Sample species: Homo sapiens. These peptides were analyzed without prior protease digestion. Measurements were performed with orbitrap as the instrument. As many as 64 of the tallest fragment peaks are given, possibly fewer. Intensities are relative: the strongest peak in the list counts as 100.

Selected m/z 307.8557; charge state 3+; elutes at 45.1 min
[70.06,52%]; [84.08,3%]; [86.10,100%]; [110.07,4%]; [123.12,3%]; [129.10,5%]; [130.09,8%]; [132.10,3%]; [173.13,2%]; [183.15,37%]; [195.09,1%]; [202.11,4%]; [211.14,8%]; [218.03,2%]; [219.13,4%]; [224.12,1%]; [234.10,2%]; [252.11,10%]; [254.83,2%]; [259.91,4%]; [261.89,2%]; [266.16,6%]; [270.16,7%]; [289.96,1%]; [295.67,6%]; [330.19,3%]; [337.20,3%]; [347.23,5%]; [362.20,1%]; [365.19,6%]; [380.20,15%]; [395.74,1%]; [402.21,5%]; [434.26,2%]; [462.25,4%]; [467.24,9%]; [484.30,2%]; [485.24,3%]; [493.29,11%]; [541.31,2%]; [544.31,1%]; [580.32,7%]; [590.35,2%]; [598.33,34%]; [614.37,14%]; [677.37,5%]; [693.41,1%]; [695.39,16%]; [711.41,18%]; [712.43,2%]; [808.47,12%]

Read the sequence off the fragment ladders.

The neutral mass is 920.545 Da for the 3+ precursor at m/z 307.8557.

We read the y series from the C-terminus, starting from water plus a proton (19.018):
y1 132.10: +113.08 = L/I
y2 219.13: +87.03 = S
y3 347.23: +128.10 = K
y5 541.31: +194.08 = a gap (could be G + H, in either order)
y6 598.33: +57.02 = G
y7 711.41: +113.08 = L/I
y8 808.47: +97.06 = P
Taking the last y ion from MH+ leaves 113.08 = L/I

That gives LPLG(194.08 Da)KSL; these steps do not settle the rest. Read L as L or I.

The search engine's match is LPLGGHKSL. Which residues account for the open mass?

GH accounts for the 194.08 gap (calc. 194.080).
Total: 920.544 Da calculated, 920.545 Da from the precursor.

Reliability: near certain
Peak labels: 86.10 [L/I immonium]; 183.15 [a2]; 598.33 [y6]; 711.41 [y7]; 380.20 [GGHK internal]; 808.47 [y8]; 252.11 [GGH internal]; 211.14 [b2]; 580.32 [y6-H2O]; 270.16 [y8+++]; 266.16 [HK internal]; 365.19 [LGGH internal]; 347.23 [y3]; 219.13 [y2]; 110.07 [H immonium]; 462.25 [PLGGH internal]; 132.10 [y1]; 84.08 [K-NH3 immonium]; 541.31 [y5]; 395.74 [b8++]; 195.09 [GH internal]